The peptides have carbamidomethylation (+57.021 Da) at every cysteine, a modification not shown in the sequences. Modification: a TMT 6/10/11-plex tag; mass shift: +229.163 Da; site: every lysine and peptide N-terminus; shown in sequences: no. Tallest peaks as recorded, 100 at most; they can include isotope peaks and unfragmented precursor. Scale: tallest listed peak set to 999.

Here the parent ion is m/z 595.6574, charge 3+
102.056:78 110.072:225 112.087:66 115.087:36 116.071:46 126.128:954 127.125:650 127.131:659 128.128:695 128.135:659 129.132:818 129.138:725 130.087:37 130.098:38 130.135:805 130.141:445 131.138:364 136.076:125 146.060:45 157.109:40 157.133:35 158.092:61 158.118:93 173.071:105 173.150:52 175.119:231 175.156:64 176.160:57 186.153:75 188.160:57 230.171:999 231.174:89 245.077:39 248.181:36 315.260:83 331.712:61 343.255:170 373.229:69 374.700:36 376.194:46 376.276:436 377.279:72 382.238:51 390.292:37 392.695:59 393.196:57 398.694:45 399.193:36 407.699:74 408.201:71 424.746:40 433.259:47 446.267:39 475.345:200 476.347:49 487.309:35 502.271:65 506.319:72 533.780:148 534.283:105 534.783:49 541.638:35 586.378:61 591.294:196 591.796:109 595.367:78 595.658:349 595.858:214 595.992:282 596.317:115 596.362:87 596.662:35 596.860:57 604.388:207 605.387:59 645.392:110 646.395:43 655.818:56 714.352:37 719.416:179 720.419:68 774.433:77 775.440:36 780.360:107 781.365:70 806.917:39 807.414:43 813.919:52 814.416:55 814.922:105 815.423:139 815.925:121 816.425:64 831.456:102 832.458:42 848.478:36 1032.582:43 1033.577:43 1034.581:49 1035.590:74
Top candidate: LYREGW(diox)DEVK (prob. 90%)
Modifications: dioxidation on W6; Cleavages seen: 8 of 9; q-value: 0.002; Protein match: Nebulin (Neb, A0A571BF58); Location: 4696-4705; Species: Mus musculus; Measured neutral mass: 1783.950 Da; Order not fixed by the main ion series: E4-G5
Ions assigned: 230.171: intact tag; 126.128: reporter ion; 129.132: reporter ion; 130.135: reporter ion; 129.138: reporter ion; 128.128: reporter ion; 127.131: reporter ion; 128.135: reporter ion; 127.125: reporter ion; 130.141: reporter ion; 376.276: y1; 131.138: reporter ion; 595.658: parent^3; 595.992: parent^3 M+1; 604.388: y3; 475.345: y2; 591.294: b7^2; 719.416: y4; 343.255: b1; 533.780: b6^2; 136.076: immonium Y; 645.392: b3-NH3; 591.796: b7^2 M+1; 534.283: b6^2 M+1; 831.456: b5-NH3; 231.174: intact tag M+1; 315.260: a1; 102.056: immonium E; 774.433: b4-NH3; 377.279: y1 M+1; 506.319: b2; 720.419: y4 M+1; 112.087: immonium R-NH3; 586.378: y3-H2O; 331.712: b3^2; 605.387: y3 M+1; 655.818: b8^2; 534.783: b6^2 M+2; 476.347: y2 M+1; 646.395: b3-NH3 M+1; 832.458: b5-NH3 M+1; 424.746: b5^2; 848.478: b5; 775.440: b4-NH3 M+1

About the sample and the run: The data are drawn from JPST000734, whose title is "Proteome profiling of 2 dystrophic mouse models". The sample was taken from Mus musculus. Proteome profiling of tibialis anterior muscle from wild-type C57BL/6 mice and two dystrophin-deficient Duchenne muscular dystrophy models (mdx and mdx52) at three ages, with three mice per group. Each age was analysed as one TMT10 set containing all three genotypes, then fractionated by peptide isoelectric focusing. Recorded for this sample: strain: C57BL/6 background; material: tibialis anterior muscle; health: mixed: healthy and Duchenne muscular dystrophy models; time: 16 weeks of age; multiplexed genotypes: wild type, mdx, mdx52 (3 mice each); fraction: IEF fraction 64. Proteolysis was carried out with trypsin. MS2 spectra: HCD, acquired on Q Exactive.